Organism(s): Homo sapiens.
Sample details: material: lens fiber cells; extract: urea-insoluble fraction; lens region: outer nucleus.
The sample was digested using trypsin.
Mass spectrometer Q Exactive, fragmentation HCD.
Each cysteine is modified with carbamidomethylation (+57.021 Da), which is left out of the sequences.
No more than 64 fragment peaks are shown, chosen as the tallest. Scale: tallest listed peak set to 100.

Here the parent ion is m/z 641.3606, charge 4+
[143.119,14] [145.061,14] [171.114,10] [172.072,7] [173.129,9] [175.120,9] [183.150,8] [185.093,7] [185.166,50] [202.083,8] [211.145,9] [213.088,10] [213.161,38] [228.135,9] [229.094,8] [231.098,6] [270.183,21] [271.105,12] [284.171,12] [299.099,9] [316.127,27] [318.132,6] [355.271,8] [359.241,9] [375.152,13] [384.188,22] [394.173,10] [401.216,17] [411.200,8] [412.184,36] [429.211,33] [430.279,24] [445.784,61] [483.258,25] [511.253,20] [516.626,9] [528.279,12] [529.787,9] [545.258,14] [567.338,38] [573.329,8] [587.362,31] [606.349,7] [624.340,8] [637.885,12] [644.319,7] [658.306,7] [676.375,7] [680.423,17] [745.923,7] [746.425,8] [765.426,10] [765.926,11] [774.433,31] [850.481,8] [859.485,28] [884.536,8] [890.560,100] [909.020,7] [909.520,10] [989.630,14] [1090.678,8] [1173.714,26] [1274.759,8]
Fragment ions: no ion series assigned
Proposed sequence: unassigned
Measured neutral mass: 2561.413 Da